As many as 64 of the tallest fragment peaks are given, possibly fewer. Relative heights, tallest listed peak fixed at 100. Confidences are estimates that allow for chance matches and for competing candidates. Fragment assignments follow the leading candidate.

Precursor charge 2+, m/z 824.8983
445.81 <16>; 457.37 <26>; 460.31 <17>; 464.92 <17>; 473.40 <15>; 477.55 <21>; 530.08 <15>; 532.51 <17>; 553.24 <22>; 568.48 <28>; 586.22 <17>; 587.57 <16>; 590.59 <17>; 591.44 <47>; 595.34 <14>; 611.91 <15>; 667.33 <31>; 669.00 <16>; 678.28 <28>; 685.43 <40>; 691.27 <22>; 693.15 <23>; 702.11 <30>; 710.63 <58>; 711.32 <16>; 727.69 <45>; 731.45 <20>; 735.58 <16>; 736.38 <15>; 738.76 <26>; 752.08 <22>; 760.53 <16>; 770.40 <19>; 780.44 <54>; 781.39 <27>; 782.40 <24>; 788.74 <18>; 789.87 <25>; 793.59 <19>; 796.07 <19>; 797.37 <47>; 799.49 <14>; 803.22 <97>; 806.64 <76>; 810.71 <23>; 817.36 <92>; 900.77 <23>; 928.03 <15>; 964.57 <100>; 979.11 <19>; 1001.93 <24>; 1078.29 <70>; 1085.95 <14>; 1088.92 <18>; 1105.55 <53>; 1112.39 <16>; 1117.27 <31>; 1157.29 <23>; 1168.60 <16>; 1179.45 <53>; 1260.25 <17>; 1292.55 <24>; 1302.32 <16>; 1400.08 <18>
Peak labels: y4 at 460.31, y5 at 591.44, y7 at 817.36, y8 at 964.57, y9 at 1078.29, y10 at 1179.45, y11 at 1292.55, y12 2+ at 710.63, b6 at 685.43, b5-H2O at 553.24, b6-H2O at 667.33
First choice: VEQITNFPEMLDGR
Conf.: confident
Precursor mass error: -6.4 ppm
Matched intensity: 30%
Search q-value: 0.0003
Neutral mass: 1647.782 Da
Order not shown by the fragments: V1-E2, P8-E9, L11-R14

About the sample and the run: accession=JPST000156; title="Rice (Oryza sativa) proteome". Material from Oryza sativa was analysed. Sample details: material: undifferentiated cultured cells; extract: tryptic digest; fraction: IEF fraction 1. Protease for the digest: trypsin. The experiment used LTQ Orbitrap as its mass spectrometer. Low-resolution MS/MS; allow 0.5 m/z on fragment masses.